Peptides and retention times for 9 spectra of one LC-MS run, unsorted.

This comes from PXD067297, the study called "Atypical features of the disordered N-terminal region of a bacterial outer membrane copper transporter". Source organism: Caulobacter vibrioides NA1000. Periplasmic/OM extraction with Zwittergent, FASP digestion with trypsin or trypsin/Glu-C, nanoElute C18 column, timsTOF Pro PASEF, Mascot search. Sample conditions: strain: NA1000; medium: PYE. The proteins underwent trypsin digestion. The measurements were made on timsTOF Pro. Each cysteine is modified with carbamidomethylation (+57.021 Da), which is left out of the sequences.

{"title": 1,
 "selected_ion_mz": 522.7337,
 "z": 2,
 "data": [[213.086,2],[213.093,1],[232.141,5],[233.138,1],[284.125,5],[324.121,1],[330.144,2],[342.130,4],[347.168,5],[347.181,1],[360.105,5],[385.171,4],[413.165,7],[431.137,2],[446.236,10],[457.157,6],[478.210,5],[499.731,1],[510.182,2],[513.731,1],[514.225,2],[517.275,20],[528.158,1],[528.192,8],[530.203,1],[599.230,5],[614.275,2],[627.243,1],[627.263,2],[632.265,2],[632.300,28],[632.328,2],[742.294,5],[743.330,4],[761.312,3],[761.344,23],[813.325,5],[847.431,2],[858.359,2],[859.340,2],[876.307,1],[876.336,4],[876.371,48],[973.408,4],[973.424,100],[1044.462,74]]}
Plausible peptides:
  APDEDAVDGR (confidence 99%)
Peak identities: 973.424 [y9]; 1044.462 [p]; 876.371 [y8]; 632.300 [y6]; 761.344 [y7]; 517.275 [y5]; 446.236 [y4]; 528.192 [b5]; 413.165 [b4]; 457.157 [internal PDED]; 478.210 [y9-H2O^2]; 284.125 [b3]; 360.105 [internal DED]; 232.141 [y2]; 599.230 [b6]; 347.168 [y3]; 813.325 [b8]; 743.330 [y7-H2O]; 342.130 [internal PDE]; 385.171 [a4]; 330.144 [y3-NH3]; 858.359 [y8-H2O]; 510.182 [b5-H2O]; 514.225 [p-NH3^2]; 627.263 [internal PDEDAV]; 213.086 [internal PD]; 859.340 [y8-NH3]; 513.731 [p-H2O^2]; 324.121 [internal PDE-H2O]
Eluted at 11.8 min

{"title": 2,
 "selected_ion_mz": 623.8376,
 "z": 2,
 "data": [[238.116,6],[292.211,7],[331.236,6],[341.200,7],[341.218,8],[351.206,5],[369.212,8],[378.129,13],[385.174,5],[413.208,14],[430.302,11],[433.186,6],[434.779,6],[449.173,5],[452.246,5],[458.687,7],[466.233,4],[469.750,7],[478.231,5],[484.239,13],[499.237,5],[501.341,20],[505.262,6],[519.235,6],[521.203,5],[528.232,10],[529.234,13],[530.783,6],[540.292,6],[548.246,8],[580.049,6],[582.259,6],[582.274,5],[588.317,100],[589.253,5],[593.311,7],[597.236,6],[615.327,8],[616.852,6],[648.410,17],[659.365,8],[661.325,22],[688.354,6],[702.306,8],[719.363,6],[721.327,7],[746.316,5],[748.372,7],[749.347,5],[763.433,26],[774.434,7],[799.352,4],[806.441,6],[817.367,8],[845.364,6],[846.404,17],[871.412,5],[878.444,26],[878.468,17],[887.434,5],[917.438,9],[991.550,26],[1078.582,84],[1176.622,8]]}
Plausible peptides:
  APSLDDFAVLAK (confidence 99%)
Peak identities: 588.317 [y11^2]; 1078.582 [y10]; 763.433 [y7]; 991.550 [y9]; 501.341 [y5]; 648.410 [y6]; 878.468 [y8]; 378.129 [internal DDF]; 484.239 [b5]; 430.302 [y4]; 528.232 [internal PSLDD]; 817.367 [b8]; 369.212 [b4]; 615.327 [p-NH3^2]; 341.218 [a4]; 238.116 [b3-H2O]; 331.236 [y3]; 530.783 [y10-H2O^2]; 351.206 [b4-H2O]; 466.233 [b5-H2O]; 799.352 [b8-H2O]
Eluted at 44.5 min

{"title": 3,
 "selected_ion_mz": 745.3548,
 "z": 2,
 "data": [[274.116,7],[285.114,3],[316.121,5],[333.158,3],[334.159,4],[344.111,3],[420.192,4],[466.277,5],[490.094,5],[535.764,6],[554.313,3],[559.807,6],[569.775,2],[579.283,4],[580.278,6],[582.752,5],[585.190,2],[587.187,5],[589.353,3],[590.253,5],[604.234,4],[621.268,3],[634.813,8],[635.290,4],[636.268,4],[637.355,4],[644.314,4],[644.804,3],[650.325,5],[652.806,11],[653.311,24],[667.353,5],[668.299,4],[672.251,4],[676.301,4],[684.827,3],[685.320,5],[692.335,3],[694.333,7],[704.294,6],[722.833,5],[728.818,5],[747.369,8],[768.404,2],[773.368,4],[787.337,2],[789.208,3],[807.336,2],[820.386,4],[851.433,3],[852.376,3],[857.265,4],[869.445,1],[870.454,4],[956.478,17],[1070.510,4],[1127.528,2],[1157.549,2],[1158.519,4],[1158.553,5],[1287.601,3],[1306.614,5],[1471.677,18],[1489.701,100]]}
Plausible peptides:
  NAFSNSTTNSYKR (confidence 99%)
Peak identities: 1489.701 [p]; 956.478 [y8]; 652.806 [y11^2]; 704.294 [b7-H2O]; 535.764 [y9^2]; 466.277 [y3]; 650.325 [y5-NH3]; 667.353 [y5]; 604.234 [b6-NH3]; 644.314 [y11-NH3^2]; 579.283 [y10^2]; 420.192 [b4]; 1070.510 [y9]; 851.433 [y7-H2O]; 333.158 [b3]; 621.268 [b6]; 1287.601 [y11-NH3]; 768.404 [y6]; 1157.549 [y10]; 869.445 [y7]
Eluted at 13.5 min

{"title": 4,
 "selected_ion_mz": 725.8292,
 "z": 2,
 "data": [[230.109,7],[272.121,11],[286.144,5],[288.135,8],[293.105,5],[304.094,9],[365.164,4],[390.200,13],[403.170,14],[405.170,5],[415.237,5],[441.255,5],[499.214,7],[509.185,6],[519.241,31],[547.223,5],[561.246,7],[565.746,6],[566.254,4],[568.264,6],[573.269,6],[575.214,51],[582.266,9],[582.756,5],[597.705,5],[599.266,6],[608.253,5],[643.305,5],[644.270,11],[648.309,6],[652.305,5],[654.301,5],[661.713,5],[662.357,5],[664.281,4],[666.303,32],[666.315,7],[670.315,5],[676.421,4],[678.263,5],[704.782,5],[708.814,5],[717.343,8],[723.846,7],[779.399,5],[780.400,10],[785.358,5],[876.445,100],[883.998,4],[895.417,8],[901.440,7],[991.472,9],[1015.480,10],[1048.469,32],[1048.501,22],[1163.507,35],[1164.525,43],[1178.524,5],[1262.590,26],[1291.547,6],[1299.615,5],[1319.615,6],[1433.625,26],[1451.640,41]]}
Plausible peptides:
  MGVDGDPLFENEK (confidence 99%)
Peak identities: 876.445 [y7]; 575.214 [b6]; 1163.507 [y10]; 519.241 [y4]; 1262.590 [y11]; 1048.501 [y9]; 403.170 [b4]; 390.200 [y3]; 582.266 [y10^2]; 991.472 [y8]; 288.135 [b3]; 666.315 [y5]; 573.269 [y10-H2O^2]; 648.309 [y5-H2O]; 1319.615 [y12]; 779.399 [y6]; 785.358 [b8]; 547.223 [a6]
Eluted at 35.2 min

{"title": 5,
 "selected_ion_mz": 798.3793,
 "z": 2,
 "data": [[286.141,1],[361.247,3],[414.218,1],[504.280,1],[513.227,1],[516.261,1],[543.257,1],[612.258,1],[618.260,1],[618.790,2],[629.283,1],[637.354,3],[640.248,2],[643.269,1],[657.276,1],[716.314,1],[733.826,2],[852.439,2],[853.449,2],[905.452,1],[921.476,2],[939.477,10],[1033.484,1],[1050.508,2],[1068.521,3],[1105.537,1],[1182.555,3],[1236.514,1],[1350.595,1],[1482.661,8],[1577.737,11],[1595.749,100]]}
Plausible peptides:
  LN[Deamidated]GQNESTNFELTK (confidence 95%)
Peak identities: 1595.749 [p]; 939.477 [y8]; 1482.661 [y13]; 361.247 [y3]; 1068.521 [y9]; 1182.555 [y10]; 637.354 [y5]; 640.248 [b6-NH3]; 921.476 [y8-H2O]; 1050.508 [y9-H2O]; 852.439 [y7]; 629.283 [a6]; 1350.595 [y12-NH3]; 657.276 [b6]; 286.141 [b3]
Eluted at 27.9 min

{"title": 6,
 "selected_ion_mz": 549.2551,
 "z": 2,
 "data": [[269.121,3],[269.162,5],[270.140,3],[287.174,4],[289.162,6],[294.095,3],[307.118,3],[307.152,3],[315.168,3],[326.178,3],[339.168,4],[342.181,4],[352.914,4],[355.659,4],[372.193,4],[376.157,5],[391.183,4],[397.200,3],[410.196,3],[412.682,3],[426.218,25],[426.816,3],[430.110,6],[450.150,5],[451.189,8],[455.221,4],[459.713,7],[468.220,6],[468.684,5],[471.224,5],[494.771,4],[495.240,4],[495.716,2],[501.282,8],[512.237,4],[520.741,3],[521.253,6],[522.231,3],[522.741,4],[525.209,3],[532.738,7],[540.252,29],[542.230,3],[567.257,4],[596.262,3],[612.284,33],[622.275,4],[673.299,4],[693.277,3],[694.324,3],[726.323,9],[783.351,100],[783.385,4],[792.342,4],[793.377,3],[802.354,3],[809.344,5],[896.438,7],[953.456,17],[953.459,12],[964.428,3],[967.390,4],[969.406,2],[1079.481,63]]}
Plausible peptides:
  GSGIGNAN[Deamidated]HNR (confidence 98%)
Peak identities: 783.351 [y7]; 612.284 [y5]; 540.252 [p-H2O^2]; 426.218 [y3]; 953.456 [y9]; 726.323 [y6]; 896.438 [y8]; 289.162 [y2]; 468.220 [b6-H2O]; 809.344 [b9]; 792.342 [b9-NH3]; 372.193 [b5]; 512.237 [y10-NH3^2]; 287.174 [a4]; 315.168 [b4]; 520.741 [y10^2]
Eluted at 4.9 min

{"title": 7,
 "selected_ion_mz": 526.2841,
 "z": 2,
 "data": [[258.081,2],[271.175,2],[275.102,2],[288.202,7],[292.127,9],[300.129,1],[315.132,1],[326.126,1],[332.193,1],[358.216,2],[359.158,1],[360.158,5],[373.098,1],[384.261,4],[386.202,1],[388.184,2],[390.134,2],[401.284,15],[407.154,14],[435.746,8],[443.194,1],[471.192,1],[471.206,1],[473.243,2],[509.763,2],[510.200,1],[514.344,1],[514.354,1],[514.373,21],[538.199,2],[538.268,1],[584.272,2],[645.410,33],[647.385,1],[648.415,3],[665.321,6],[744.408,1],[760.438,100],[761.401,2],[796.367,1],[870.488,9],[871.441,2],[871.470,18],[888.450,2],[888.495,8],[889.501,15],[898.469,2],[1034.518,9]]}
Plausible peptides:
  YQDMLLIR (confidence 99%)
Peak identities: 760.438 [y6]; 645.410 [y5]; 514.373 [y4]; 871.470 [y7-NH3]; 401.284 [y3]; 407.154 [b3]; 870.488 [y7-H2O]; 292.127 [b2]; 435.746 [y7-H2O^2]; 888.495 [y7]; 288.202 [y2]; 360.158 [internal DML]; 384.261 [y3-NH3]; 473.243 [internal DMLL]; 358.216 [internal MLL]; 538.199 [b4]; 275.102 [b2-NH3]; 390.134 [b3-NH3]; 271.175 [y2-NH3]; 510.200 [a4]
Eluted at 38.1 min

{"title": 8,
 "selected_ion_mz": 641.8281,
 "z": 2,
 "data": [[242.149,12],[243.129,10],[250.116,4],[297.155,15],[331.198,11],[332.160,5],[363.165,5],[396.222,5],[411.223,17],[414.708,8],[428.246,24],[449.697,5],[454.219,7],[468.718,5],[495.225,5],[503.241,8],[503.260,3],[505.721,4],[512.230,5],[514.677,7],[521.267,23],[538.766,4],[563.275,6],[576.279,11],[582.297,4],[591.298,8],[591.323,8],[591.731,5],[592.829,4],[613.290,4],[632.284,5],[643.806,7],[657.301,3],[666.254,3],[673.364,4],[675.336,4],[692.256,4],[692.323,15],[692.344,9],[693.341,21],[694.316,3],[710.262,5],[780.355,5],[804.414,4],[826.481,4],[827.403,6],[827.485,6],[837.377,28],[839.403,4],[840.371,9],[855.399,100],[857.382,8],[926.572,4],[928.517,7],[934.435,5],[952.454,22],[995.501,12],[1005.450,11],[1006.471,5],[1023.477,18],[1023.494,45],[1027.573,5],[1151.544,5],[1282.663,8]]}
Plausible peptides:
  KQTYGNYPAQL (confidence 99%)
Peak identities: 855.399 [b7]; 1023.494 [b9]; 837.377 [b7-H2O]; 428.246 [y4]; 521.267 [b4]; 952.454 [b8]; 411.223 [y4-NH3]; 297.155 [internal PAQ]; 995.501 [a9]; 242.149 [y2-H2O]; 576.279 [b10^2]; 331.198 [y3]; 692.344 [b6]; 503.241 [b9-H2O^2]; 591.323 [y5]; 827.403 [a7]; 332.160 [internal YPA]; 1006.471 [b9-NH3]; 934.435 [b8-H2O]; 1151.544 [b10]; 503.260 [b4-H2O]
Eluted at 26.7 min

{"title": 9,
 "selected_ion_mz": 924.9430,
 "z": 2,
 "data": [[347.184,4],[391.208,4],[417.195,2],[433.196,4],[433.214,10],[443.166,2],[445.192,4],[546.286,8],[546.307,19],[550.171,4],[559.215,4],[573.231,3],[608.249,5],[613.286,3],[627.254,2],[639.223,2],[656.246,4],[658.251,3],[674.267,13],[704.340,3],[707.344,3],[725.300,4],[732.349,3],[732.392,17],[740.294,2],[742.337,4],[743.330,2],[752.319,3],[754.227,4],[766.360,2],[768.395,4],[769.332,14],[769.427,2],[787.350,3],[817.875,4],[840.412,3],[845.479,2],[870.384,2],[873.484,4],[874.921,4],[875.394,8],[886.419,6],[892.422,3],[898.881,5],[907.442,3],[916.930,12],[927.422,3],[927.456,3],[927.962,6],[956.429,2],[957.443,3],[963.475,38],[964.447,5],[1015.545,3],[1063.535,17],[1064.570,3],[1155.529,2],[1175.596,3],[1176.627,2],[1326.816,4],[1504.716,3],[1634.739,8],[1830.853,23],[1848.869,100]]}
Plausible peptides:
  TIN[Deamidated]DNDLVACSVLSGNR (confidence 90%)
Peak identities: 1848.869 [p]; 963.475 [y9]; 546.307 [y5]; 732.392 [y7]; 769.332 [b7-H2O]; 674.267 [b6]; 433.214 [y4]; 875.394 [y8-NH3]; 1634.739 [y15]; 886.419 [b8]; 445.192 [b4]; 817.875 [y15^2]; 656.246 [b6-H2O]; 787.350 [b7]; 892.422 [y8]; 957.443 [b9]; 417.195 [a4]
Eluted at 38.1 min